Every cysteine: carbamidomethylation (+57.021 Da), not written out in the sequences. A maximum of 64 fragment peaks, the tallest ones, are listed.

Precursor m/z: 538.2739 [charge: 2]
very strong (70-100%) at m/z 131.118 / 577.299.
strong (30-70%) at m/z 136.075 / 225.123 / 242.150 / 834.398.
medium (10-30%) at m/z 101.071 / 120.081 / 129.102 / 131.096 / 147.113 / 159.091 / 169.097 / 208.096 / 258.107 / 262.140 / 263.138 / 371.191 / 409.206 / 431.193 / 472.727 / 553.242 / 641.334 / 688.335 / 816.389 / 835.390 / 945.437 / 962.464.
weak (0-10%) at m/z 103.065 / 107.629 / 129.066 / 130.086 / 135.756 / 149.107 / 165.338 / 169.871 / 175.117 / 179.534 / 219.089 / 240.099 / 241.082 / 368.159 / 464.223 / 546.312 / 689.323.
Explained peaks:
101.071 imm(Q)
120.081 imm(F)
129.102 y1-H2O
130.086 y1-NH3
147.113 y1
169.097 int. PA
225.123 b2-NH3
240.099 int. QE-H2O
242.150 b2
258.107 int. QE
262.140 y2
371.191 b3
409.206 y3
431.193 int. PAFD
472.727 y8-H2O++
577.299 y5
688.335 y6-NH3
816.389 y7-H2O
834.398 y7
945.437 y8-NH3
962.464 y8
Putative IDs:
#1 LQEQPAFDK (0.99)
Formula: C48H74N12O16
Monoisotopic mass: 1074.5346 Da
Mass error: -1.2 ppm
Order not shown by the fragments: P5-A6

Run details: Sample organism: Physcomitrium patens. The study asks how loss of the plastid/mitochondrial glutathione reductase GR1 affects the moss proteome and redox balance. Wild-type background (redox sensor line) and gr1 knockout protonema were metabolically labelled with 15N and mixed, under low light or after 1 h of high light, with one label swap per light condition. Conditions of this sample: material: protonema; treatment: high light; time: 1 h; mixed genotypes: wild type background (plastid roGFP2 sensor line) and gr1 knockout. Enzyme: trypsin. The fragmentation method was HCD, and the measurements were made on Q Exactive.